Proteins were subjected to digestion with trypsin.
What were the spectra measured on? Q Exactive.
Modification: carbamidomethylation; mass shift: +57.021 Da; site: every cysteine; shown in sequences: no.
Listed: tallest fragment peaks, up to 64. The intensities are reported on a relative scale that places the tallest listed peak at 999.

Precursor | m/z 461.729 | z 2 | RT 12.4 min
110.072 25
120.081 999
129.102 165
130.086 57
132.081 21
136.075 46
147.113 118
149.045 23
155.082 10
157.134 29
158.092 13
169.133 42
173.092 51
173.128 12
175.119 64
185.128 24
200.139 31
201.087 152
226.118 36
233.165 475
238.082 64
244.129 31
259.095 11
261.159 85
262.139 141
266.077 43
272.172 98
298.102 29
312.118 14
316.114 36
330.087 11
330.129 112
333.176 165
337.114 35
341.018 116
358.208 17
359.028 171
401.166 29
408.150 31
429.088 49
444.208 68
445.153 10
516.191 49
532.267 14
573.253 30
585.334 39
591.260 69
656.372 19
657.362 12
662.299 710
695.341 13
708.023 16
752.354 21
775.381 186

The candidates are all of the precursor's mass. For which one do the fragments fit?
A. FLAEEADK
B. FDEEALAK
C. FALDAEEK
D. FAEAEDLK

FLAEEADK, option A.

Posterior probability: 99%
Peak assignments: y1 = 147.113 | y2 = 262.139 | y3 = 333.176 | y5 = 591.260 | y6 = 662.299 | y7 = 775.381 | b2 = 261.159 | y1-H2O = 129.102 | y1-NH3 = 130.086 | y2-H2O = 244.129 | y4-H2O = 444.208 | y5-H2O = 573.253 | a2 = 233.165 | int LA-CO = 157.134 | int AE-CO = 173.092 | int LA = 185.128 | int AE = 201.087 | int EAD-H2O = 298.102 | int AEE-H2O = 312.118 | int EAD = 316.114 | int AEE = 330.129 | int AEEA = 401.166 | int EEAD = 445.153 | F immonium = 120.081